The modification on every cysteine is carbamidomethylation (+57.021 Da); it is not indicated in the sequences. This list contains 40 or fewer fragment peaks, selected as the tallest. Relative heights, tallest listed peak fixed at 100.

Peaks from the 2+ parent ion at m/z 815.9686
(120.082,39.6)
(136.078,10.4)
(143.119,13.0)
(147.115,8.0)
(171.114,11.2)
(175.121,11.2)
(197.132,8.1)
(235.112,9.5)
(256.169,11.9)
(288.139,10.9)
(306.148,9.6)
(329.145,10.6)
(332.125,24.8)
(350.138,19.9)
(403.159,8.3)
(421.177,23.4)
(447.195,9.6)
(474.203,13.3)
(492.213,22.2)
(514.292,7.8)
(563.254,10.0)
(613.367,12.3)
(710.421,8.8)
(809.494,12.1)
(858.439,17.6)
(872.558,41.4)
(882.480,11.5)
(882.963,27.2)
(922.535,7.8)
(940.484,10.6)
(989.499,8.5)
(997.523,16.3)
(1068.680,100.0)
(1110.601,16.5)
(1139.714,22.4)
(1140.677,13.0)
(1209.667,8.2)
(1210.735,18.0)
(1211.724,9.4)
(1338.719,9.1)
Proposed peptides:
1) DSFAAAPVPTTTLVLK | strong, 90%
PTMs: none
Elemental formula: C75H123N17O23
Theoretical neutral mass: 1629.8978 Da
Intensity explained: 62%
Protein match: Protein SON (SON, P18583)
Species: Homo sapiens
Neutral mass: 1629.923 Da
Explained peaks: 120.082 -> imm(F); 147.115 -> y1; 197.132 -> internal-PV; 235.112 -> internal-SF; 288.139 -> internal-SFA-H2O; 306.148 -> internal-SFA; 332.125 -> b3-H2O; 350.138 -> b3; 403.159 -> b4-H2O; 421.177 -> b4; 474.203 -> b5-H2O; 492.213 -> b5; 514.292 -> internal-PTTTL; 563.254 -> b6; 613.367 -> internal-PTTTLV; 872.558 -> y8; 1068.680 -> y10; 1139.714 -> y11; 1210.735 -> y12

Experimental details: Material from Homo sapiens was analysed. The proteins underwent trypsin digestion. Setup: Q Exactive, HCD.